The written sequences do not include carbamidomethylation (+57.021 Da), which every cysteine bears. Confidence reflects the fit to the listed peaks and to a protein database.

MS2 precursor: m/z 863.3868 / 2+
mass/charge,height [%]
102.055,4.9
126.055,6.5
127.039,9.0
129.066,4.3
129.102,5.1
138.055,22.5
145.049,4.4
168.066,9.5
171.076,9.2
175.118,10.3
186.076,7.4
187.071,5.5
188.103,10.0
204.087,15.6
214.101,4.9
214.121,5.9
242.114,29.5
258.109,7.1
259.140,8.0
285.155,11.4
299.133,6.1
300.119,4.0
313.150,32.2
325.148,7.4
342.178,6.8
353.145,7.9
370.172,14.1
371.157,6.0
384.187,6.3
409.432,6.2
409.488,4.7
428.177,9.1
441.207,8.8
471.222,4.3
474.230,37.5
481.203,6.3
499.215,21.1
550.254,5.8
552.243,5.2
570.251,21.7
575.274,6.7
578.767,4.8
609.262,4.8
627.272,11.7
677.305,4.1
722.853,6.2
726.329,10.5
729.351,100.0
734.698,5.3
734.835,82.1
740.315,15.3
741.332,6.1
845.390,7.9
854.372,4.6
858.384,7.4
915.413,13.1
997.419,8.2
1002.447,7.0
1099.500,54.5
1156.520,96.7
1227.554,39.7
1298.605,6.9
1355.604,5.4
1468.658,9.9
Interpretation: AGEP(+15.99)GAAGPSGEPGTP(+15.99)GER [leaning, 75%]
Annotated peaks:
102.055 E immonium
129.066 b2
171.076 P(+15.99)G internal
175.118 y1
187.071 GE internal
242.114 P(+15.99)GA internal
258.109 b3
299.133 GPSG internal
300.119 GEP(+15.99) internal
313.150 P(+15.99)GAA internal
353.145 b4-18
370.172 P(+15.99)GAAG internal
371.157 b4
428.177 b5
471.222 a6
474.230 y4
481.203 b6-18
499.215 b6
550.254 y11^2+
552.243 b7-18
570.251 b7
575.274 y5
578.767 y12^2+
609.262 b8-18
627.272 b8
726.329 y16-17^2+
729.351 y7
734.835 y16^2+
854.372 parent-18^2+
858.384 y8
915.413 y9
997.419 b12
1002.447 y10
1099.500 y11
1156.520 y12
1227.554 y13
1298.605 y14
1355.604 y15
1468.658 y16

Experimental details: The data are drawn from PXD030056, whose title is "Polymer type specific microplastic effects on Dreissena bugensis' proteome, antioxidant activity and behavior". Species sampled: Dreissena rostriformis bugensis. Sample details: material: digestive gland. Cleaved with trypsin. For these measurements the instrument was Q Exactive HF-X.